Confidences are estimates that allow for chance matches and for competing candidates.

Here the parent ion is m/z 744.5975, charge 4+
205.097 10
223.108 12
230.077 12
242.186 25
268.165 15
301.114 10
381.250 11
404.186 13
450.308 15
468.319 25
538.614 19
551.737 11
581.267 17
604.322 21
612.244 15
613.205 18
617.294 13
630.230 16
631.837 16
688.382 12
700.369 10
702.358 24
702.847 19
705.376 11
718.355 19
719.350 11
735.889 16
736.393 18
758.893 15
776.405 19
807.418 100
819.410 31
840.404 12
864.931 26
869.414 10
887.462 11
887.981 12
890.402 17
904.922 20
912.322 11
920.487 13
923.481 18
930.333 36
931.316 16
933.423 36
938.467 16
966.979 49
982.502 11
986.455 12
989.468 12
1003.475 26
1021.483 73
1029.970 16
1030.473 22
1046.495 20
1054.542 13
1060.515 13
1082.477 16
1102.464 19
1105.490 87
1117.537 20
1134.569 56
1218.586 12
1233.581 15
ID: QEENEAGGDLGFDPLGLKPSNPESW(kyn)ER, 35%; or anything else, 65%
Measured neutral mass: 2974.361 Da
Fragment annotation: internal-GGD at 230.08, internal-PLG at 268.17, internal-AGGD at 301.11, internal-PLGL at 381.25, y6^2+ at 404.19, y14^3+ at 538.61, y4 at 581.27, b5-NH3 at 613.21, y10^2+ at 617.29, b5 at 630.23, y12^2+ at 702.36, y13^2+ at 758.89, y14^2+ at 807.42, y15^2+ at 864.93, b9-H2O at 912.32, b9 at 930.33, y16^2+ at 938.47, y17^2+ at 966.98, y9 at 1105.49, y10 at 1233.58

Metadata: The sample under study is from Ectocarpus siliculosus. Recorded for this sample: strain: Ec32; material: histones from isolated nuclei; extract: acid-extracted histones, SDS-PAGE gel band, protease digest. For digestion, trypsin was used. Tandem mass spectra were obtained on Q Exactive HF-X by means of HCD fragmentation.